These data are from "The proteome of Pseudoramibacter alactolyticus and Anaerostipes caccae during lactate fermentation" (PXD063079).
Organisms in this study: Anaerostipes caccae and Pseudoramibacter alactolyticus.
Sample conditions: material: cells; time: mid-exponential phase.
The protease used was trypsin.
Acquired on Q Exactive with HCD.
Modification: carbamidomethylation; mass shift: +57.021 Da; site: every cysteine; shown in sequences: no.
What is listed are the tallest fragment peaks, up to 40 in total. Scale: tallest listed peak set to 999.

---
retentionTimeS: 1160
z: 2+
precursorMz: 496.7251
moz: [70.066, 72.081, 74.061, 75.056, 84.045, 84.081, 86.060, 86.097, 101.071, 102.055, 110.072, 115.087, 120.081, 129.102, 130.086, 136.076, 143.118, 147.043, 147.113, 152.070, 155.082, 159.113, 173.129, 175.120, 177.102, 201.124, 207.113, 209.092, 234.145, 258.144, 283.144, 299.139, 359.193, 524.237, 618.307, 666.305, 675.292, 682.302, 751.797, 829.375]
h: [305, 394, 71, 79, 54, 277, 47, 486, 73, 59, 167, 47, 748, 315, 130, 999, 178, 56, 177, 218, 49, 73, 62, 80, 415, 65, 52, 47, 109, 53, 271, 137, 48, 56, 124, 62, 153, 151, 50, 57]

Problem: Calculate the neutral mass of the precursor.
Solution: Neutral mass = 2 × (m/z − 1.00728) = 991.436 Da.

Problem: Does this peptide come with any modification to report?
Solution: Yes, the following: oxidation on M6.

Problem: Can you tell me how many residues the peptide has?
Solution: Peptide length = 8 residues.

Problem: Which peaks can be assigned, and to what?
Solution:
74.061,Imm-T
84.045,Imm-E-H2O
84.081,Imm-K-NH3
102.055,Imm-E
120.081,Imm-F
129.102,y1-H2O
130.086,y1-NH3
136.076,Imm-Y
147.113,y1
258.144,y2-H2O
283.144,a2
359.193,y3-CH4SO
524.237,y4
618.307,y6-CH4SO
682.302,y6
829.375,y7

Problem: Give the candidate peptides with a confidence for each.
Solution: {"YFGTTM(ox)EK": "99%"}